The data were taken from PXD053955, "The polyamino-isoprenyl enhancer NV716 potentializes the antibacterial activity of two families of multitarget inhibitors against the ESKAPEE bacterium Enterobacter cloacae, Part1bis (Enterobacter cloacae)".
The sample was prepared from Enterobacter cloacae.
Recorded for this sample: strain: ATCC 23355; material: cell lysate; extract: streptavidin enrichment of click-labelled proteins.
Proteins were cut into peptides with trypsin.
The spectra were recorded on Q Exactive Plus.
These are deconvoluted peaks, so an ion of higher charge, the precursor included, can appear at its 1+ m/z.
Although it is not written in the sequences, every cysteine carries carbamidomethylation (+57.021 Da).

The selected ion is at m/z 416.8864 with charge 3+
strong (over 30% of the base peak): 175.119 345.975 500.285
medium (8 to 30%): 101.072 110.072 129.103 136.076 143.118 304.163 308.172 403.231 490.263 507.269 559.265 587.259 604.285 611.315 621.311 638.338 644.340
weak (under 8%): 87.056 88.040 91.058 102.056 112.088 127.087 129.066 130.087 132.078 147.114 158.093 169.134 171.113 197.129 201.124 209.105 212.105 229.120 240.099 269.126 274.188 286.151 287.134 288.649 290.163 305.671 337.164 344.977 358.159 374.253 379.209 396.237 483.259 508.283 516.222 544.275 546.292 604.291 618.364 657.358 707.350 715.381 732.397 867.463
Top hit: GLHAQNQPVER
Estimated confidence: confident
Modifications: none
Theoretical neutral mass: 1247.6371 Da
Error: +0.2 ppm
Matched intensity: 58%
Bond coverage: 9 of 10
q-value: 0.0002
Protein match: Selenocysteine-specific elongation factor (selB, A0A7H8UBV5)
Protein positions: 220-230
Protein's organism: Enterobacter cloacae
Residues the ladder does not order: G1-L2
Interpreted peaks: y1 (175.119), y2 (304.163), y3 (403.231), y4 (500.285), b2 (171.113), b3 (308.172), b4 (379.209), b5 (507.269), b6 (621.311), y1-NH3 (158.093), y2-H2O (286.151), y2-NH3 (287.134), y4-NH3 (483.259), y5-NH3 (611.315), y5-H2O^2+ (305.671), b3-H2O (290.163), b6-NH3 (604.285), a2 (143.118), int PV-CO (169.134), int PV (197.129), int VE-CO (201.124), int HA (209.105), int VE (229.120), int HAQ (337.164), imm. N (87.056), imm. Q (101.072), imm. E (102.056), imm. H (110.072), imm. R-NH3 (112.088)